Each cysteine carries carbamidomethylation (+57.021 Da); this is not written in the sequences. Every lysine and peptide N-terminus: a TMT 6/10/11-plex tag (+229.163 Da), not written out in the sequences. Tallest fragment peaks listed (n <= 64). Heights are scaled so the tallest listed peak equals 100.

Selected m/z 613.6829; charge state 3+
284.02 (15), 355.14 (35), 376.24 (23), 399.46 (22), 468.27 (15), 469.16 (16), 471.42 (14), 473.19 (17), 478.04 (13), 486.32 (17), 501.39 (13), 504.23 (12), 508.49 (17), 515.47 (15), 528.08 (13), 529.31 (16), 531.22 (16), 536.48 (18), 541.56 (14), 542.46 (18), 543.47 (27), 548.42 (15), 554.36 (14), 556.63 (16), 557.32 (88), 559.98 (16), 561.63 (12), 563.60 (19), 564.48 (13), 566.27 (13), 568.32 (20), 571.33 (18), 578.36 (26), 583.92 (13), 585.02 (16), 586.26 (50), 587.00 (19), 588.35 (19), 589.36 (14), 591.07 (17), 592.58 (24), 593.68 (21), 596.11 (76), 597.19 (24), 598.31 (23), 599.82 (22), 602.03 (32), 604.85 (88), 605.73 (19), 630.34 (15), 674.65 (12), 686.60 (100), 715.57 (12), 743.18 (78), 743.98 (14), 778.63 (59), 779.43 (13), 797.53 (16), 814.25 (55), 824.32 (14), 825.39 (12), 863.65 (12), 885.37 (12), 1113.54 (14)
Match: IAALQAFADQLIAAGH 85% or other 15%
Modifications: only the fixed ones
Calculated monoisotopic mass: 1838.0253 Da
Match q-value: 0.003
Taxon: Homo sapiens
Order taken from the database: I1-Q5, F7-A8, D9-L11, G15-H16
Identified fragments:
284.02: y3
355.14: y4
468.27: y5
508.49: b8^2
557.32: y11^2
686.60: b11^2
743.18: b12^2
778.63: b13^2
797.53: b6
814.25: b14^2
824.32: y8
1113.54: y11

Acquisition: Source organism: Homo sapiens. Sample conditions: fraction: 17. The enzyme used for digestion was trypsin. These are CID spectra acquired on Orbitrap Fusion Lumos. Fragments were measured at unit resolution, so match them within 0.5 m/z.